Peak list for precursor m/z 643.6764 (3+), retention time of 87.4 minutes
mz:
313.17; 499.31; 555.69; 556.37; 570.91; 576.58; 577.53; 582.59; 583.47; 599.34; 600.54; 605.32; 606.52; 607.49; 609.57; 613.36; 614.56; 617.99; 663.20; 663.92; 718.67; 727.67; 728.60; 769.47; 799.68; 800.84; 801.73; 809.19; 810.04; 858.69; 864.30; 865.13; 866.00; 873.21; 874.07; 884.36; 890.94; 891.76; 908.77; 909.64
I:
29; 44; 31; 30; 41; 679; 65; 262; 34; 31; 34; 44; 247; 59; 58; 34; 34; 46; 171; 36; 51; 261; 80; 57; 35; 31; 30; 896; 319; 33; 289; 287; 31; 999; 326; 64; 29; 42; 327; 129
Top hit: LAQYELTLLDWVEAHK (prob. 0.99)
Mods: none | Formula: C90H137N21O26 | Calculated mass: 1928.0044 Da | Precursor mass error: +1.6 ppm | Matched intensity: 58% | Bonds covered: 9 of 15 | Measured neutral mass: 1928.007 Da | Order taken from the database: T7-L8, W11-K16
Fragment matches:
313.17: b3
499.31: y8²⁺
582.59: y14³⁺
605.32: b5
606.52: y10²⁺
663.20: y11²⁺
727.67: y12²⁺
769.47: y6
809.19: y13²⁺
864.30: y14-H2O²⁺ or y14-NH3²⁺
873.21: y14²⁺
884.36: y7
908.77: y15²⁺

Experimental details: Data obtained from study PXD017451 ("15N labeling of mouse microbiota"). Sample details: organism: Mus musculus gut microbiota; material: stool; treatment: 15N-labelled diet; mixture: labelled sample plus unlabelled day 0 reference. Enzymatic digestion was performed using trypsin. Spectra were recorded on LTQ Orbitrap Elite using CID fragmentation. MS2 resolution: low (0.5 m/z tolerance).